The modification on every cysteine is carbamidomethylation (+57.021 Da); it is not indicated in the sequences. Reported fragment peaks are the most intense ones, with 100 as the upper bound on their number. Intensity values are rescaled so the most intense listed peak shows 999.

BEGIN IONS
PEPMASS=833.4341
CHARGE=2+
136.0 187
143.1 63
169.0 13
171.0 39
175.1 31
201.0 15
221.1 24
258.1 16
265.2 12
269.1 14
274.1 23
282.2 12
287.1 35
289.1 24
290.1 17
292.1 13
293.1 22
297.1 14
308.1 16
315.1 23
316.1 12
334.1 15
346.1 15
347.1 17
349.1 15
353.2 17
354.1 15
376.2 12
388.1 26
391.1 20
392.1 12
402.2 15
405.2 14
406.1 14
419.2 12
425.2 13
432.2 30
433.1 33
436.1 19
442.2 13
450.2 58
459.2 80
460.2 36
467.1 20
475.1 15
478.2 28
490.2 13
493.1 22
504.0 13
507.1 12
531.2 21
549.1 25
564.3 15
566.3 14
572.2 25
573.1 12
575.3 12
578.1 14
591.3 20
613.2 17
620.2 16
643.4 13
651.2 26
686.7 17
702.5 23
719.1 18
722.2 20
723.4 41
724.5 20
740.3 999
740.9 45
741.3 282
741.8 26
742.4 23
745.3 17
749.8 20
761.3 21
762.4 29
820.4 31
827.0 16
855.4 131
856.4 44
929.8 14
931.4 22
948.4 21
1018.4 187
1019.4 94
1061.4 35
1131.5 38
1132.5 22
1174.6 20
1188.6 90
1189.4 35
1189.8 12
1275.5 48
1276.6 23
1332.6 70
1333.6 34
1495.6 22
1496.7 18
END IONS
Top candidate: AVYGSGLYDPAIANVR, confident
Precursor error: +0.9 ppm
Explained intensity: 60%
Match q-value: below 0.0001
Measured neutral mass: 1664.854 Da
Peak annotations: 136.0 = imm Y, 143.1 = a_2, 171.0 = b_2, 175.1 = y_1, 274.1 = y_2, 388.1 = y_3, 391.1 = b_4, 450.2 = a_5, 459.2 = y_4, 478.2 = b_5, 572.2 = y_5, 573.1 = y_5 M+1, 723.4 = y_7-NH3, 724.5 = y_7-NH3 M+1, 740.3 = y_7, 855.4 = y_8, 856.4 = y_8 M+1, 1018.4 = y_9, 1019.4 = y_9 M+1, 1131.5 = y_10, 1132.5 = y_10 M+1, 1188.6 = y_11, 1275.5 = y_12, 1276.6 = y_12 M+1, 1332.6 = y_13, 1333.6 = y_13 M+1, 1495.6 = y_14, 1496.7 = y_14 M+1

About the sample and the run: Organism: Trichodesmium erythraeum IMS101. Sample details: strain: IMS101. The proteins underwent trypsin digestion. The peptides were measured on Orbitrap Fusion. Expect fragment mass errors of up to 0.5 m/z.